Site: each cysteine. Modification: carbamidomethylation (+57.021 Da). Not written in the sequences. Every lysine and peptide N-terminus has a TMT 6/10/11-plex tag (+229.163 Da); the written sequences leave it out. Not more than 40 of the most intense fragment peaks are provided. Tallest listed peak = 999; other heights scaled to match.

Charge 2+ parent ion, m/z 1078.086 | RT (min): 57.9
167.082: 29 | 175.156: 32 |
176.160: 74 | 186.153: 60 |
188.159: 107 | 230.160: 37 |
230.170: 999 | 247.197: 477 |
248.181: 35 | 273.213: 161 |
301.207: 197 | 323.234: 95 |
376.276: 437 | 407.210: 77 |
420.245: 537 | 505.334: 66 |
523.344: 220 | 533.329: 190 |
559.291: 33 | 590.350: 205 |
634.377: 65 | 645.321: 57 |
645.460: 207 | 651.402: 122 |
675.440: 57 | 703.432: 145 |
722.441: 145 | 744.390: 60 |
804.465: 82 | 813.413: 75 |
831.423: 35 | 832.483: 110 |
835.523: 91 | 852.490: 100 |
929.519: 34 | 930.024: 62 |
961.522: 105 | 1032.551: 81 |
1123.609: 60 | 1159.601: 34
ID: W(+3.99)LGLEEACQLAQFK - 0.90
PTMs: oxidation to kynurenine on W1
Formula: C92[13C]8H157N21[15N]2O27S
Explained intensity: 63%
Bonds covered: 12 of 13
Observed mass: 2154.157 Da
Residues the ladder does not order: C8-Q9
Peak annotations: 230.170 = cleaved tag; 420.245 = b1+; 376.276 = y1+; 523.344 = y2+; 590.350 = b3+; 533.329 = b2+; 703.432 = b4+; 722.441 = y4+; 651.402 = y3+; 832.483 = b5+; 961.522 = b6+; 835.523 = y5+; 1032.551 = b7+; 505.334 = a2+; 634.377 = y3-NH3+; 1123.609 = y7+; 675.440 = a4+

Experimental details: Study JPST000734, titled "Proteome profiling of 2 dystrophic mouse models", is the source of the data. Organism of origin: Mus musculus. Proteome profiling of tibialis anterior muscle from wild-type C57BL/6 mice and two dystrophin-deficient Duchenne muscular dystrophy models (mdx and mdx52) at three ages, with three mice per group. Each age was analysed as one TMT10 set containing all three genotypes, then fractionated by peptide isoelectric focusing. Sample conditions: strain: C57BL/6 background; material: tibialis anterior muscle; health: mixed: healthy and Duchenne muscular dystrophy models; multiplexed genotypes: wild type, mdx, mdx52 (3 mice each); fraction: IEF fraction 52. Proteolytic enzyme: trypsin. Acquired on Q Exactive with HCD.